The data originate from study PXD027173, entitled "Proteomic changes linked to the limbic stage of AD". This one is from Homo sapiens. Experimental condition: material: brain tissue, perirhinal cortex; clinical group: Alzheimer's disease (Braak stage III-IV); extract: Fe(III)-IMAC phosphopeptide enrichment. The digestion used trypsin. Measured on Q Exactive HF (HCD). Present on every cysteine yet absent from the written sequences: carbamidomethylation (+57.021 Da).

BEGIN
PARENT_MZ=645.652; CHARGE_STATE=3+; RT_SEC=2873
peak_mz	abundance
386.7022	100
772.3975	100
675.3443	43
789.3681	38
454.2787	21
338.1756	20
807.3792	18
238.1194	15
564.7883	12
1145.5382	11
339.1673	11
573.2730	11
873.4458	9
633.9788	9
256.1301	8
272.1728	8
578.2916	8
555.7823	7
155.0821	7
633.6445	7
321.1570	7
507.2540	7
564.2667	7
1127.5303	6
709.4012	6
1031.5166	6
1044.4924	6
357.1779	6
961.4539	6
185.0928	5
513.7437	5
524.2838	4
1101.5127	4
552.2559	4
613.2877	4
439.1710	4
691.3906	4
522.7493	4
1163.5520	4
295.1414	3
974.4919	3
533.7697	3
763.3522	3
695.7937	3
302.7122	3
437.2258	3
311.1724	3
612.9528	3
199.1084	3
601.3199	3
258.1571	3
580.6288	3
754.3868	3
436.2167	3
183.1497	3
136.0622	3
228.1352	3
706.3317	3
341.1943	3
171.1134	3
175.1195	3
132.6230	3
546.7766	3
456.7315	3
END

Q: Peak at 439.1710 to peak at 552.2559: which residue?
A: Gap of 113.0849 observed, consistent with residue mass 113.0841 for leucine or isoleucine (L/I).

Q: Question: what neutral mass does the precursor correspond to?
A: The value is 1933.934 Da, the product of (m/z − 1.00728) and 3.

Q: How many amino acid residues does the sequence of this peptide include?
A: Its length is 19 residues.

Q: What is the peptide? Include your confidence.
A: TRT[+79.9663]LPGTPGTTPPAASSSR
Certainty: 95%
Lower-ranked matches: T[+79.9663]RTLPGTPGTTPPAASSSR 5%
The site of the modification is ambiguous.

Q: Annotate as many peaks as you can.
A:
ion	m/z
internal-PG	155.0821
internal-TP-CO	171.1134
y(1)	175.1195
internal-TP	199.1084
internal-PGT-H2O	238.1194
internal-PGT	256.1301
b(2)	258.1571
y(7)²⁺	338.1756
b(3)-H3PO4	341.1943
internal-TPGT	357.1779
y(8)²⁺	386.7022
y(4)	436.2167
y(9)²⁺	437.2258
b(3)	439.1710
b(4)-H3PO4	454.2787
y(5)	507.2540
b(10)-H2O²⁺	522.7493
b(4)	552.2559
y(12)-H2O²⁺	555.7823
y(12)²⁺	564.7883
b(11)-H2O²⁺	573.2730
y(6)	578.2916
y(7)	675.3443
b(6)	706.3317
b(7)-H3PO4	709.4012
y(8)-H2O	754.3868
y(8)	772.3975
b(7)-H2O	789.3681
b(7)	807.3792
y(9)	873.4458
b(9)	961.4539
y(10)	974.4919
y(11)	1031.5166
b(10)-H2O	1044.4924
b(11)-H2O	1145.5382
b(11)	1163.5520